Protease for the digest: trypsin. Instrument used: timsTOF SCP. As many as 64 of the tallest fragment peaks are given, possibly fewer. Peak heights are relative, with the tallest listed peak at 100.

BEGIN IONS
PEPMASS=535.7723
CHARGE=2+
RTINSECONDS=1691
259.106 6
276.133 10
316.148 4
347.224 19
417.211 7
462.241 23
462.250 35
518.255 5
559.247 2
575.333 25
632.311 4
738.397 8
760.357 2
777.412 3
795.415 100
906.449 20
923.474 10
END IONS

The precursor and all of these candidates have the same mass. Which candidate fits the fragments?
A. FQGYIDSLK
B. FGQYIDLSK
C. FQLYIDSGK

A

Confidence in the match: confident
Annotated peaks: 347.224 (y3+), 462.250 (y4+), 575.333 (y5+), 738.397 (y6+), 795.415 (y7+), 923.474 (y8+), 462.241 (y8++), 276.133 (b2+), 777.412 (y7-H2O+), 906.449 (y8-NH3+), 259.106 (b2-NH3+), 316.148 (int(IDS))